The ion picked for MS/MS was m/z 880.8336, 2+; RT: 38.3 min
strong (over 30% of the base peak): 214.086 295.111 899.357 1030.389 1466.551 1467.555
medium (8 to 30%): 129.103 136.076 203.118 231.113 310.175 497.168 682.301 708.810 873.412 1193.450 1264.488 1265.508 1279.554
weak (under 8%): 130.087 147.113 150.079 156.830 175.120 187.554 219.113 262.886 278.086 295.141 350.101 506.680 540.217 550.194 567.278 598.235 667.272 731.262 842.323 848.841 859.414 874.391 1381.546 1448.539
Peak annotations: 129.103 is y(1)-H2O, 130.087 is y(1)-NH3, 136.076 is immonium Y, 147.113 is y(1), 231.113 is b(2)-CH4SO, 295.111 is b(2), 310.175 is y(2), 350.101 is int M(ox)SD, 497.168 is b(4), 550.194 is b(5)-H2O, 567.278 is y(4), 667.272 is b(6)-CH4SO, 682.301 is y(5), 731.262 is b(6), 842.323 is y(6), 899.357 is y(7), 1030.389 is y(8), 1193.450 is y(9), 1264.488 is y(10), 1448.539 is y(12)-H2O, 1466.551 is y(12), 1467.555 is y(12) M+1
First choice: FM(ox)SDAYMGC(cam)DQEYK (99%)
Chemical formula: C74H105N17O27S3; Calculated mass: 1759.6528 Da; Protein match: U5 small nuclear ribonucleoprotein 200 kDa helicase (SNRNP200, O75643); Location: 2108-2121; Neutral mass: 1759.653 Da; Order taken from the database: F1-M2, S3-D4, Q11-E12

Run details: The sample material stems from Homo sapiens. Acquired with HCD fragmentation.